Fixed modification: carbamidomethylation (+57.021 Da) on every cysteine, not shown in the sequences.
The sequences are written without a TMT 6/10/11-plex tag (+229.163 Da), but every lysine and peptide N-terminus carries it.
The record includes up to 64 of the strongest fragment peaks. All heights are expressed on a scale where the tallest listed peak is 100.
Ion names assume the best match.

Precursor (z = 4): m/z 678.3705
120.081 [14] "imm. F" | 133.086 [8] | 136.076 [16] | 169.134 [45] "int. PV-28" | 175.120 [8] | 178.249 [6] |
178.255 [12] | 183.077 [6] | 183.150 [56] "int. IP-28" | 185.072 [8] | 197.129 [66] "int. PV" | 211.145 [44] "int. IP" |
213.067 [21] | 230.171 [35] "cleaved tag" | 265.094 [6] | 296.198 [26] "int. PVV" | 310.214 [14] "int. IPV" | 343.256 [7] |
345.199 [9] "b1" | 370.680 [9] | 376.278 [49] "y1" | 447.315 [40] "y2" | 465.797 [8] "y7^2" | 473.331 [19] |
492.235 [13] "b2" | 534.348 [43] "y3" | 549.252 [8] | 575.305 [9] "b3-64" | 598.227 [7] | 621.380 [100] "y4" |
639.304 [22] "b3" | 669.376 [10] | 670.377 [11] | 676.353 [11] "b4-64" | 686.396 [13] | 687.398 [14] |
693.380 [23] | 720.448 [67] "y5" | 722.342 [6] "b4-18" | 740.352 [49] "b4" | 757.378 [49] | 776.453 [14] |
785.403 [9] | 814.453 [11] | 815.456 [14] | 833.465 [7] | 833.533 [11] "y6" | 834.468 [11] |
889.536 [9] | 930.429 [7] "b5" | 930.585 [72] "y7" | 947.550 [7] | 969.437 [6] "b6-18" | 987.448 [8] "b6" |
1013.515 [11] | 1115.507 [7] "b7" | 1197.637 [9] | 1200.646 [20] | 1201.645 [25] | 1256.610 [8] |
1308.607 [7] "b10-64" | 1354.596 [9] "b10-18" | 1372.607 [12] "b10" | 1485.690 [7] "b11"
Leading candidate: DM(ox)FTW(kyn)GQEAGIPVVPIVSSAK, 90%
Molecular formula: C117[13C]8H198N26[15N]2O36S
Error: +2.8 ppm
Taxon: Desulfitobacterium hafniense
Residues whose order the peaks leave open: E8-G10, P12-V14

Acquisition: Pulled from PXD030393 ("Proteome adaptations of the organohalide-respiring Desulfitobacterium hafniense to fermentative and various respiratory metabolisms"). Sample source (organism): Desulfitobacterium hafniense DCB-2. The sample: strain: DCB-2; material: cells; extract: OFF-Gel peptide fraction; fraction: 01. Peptides were generated by digestion with trypsin. Measured on Orbitrap Fusion Lumos (HCD).